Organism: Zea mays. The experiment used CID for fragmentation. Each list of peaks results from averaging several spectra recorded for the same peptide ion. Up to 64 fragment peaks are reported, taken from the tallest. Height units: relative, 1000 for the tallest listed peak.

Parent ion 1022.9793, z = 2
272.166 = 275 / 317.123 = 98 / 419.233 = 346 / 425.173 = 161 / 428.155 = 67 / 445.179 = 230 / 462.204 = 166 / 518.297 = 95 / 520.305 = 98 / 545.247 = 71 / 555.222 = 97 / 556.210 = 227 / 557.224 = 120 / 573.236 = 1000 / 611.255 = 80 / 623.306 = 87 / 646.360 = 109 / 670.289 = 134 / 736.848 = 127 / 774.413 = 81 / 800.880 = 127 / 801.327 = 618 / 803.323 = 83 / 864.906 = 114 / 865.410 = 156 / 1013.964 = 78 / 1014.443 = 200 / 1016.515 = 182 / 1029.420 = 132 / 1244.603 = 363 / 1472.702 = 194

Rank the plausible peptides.
1. AGGMQQPMPMGGQQQVFPR (99%)

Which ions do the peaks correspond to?
272.17 [y2 +PR], 419.23 [y3 +F], 518.30 [y4 +V], 646.36 [y5 +Q], 774.41 [y6 +Q], 1016.52 [y9 +GGQ], 1244.60 [y11 +PM], 1472.70 [y13 +PM], 736.85 [y13^2+], 800.88 [y14^2+ +Q], 864.91 [y15^2+ +Q], 317.12 [b4], 445.18 [b5 +Q], 573.24 [b6 +Q], 670.29 [b7 +P], 801.33 [b8 +M], 1029.42 [b10 +PM], 428.16 [b5-NH3], 555.22 [b6-H2O], 556.21 [b6-NH3], 545.25 [a6], 1013.96 [prec-H2O^2+], 1014.44 [prec-NH3^2+], 865.41 [y15^2+ isotope]